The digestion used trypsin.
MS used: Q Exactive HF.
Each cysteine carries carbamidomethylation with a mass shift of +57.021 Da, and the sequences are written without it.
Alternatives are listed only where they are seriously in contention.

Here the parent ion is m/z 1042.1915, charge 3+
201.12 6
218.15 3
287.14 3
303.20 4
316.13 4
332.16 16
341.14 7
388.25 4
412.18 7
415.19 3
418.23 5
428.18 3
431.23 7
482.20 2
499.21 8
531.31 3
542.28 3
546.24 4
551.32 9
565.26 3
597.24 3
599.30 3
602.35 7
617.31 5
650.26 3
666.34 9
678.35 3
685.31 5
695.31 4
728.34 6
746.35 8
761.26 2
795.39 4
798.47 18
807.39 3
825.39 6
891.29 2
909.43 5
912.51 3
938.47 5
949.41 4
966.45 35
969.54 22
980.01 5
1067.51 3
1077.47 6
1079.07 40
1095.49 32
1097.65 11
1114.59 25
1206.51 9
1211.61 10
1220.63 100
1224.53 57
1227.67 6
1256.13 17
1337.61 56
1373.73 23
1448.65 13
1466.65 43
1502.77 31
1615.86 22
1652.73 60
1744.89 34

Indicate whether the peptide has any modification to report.
No.

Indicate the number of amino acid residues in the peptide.
30 residues long.

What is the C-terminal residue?
Residue: lysine (K).

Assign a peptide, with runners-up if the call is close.
SVSPENAPDAPTTIEIEFEKGNPVAIDGVK
Confidence: 0.99
Could also be: none

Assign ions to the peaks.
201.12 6 ?
218.15 3 ?
287.14 3 ?
303.20 4 y3
316.13 4 ?
332.16 16 ?
341.14 7 int. PEN
388.25 4 ?
412.18 7 int. PENA
415.19 3 ?
418.23 5 y4
428.18 3 int. SPEN
431.23 7 ?
482.20 2 ?
499.21 8 ?
531.31 3 y5
542.28 3 int. PTTIE
546.24 4 ?
551.32 9 ?
565.26 3 ?
597.24 3 b6-17
599.30 3 ?
602.35 7 y6
617.31 5 ?
650.26 3 ?
666.34 9 ?
678.35 3 ?
685.31 5 b7
695.31 4 ?
728.34 6 ?
746.35 8 ?
761.26 2 ?
795.39 4 ?
798.47 18 y8
807.39 3 ?
825.39 6 ?
891.29 2 ?
909.43 5 ?
912.51 3 y9
938.47 5 ?
949.41 4 ?
966.45 35 ?
969.54 22 y10
980.01 5 y18^2
1067.51 3 ?
1077.47 6 ?
1079.07 40 y20^2
1095.49 32 ?
1097.65 11 ?
1114.59 25 y21^2
1206.51 9 ?
1211.61 10 y23-18^2
1220.63 100 y23^2
1224.53 57 ?
1227.67 6 ?
1256.13 17 y24^2
1337.61 56 ?
1373.73 23 y13
1448.65 13 ?
1466.65 43 ?
1502.77 31 y14
1615.86 22 y15
1652.73 60 ?
1744.89 34 y16
Probable second peptide in the scan: SIMVWEIEEGNEDYAVAK, 2+, precursor 1041.98. Ions: b2 201.12, y2 218.15, b3 332.16, y4 388.25, b4 431.23, y5 551.32, b5 617.31, b6 746.35, y8 909.43, y9 966.45, y10 1095.49, y11 1224.53, y12 1337.61, y13 1466.65, y14 1652.73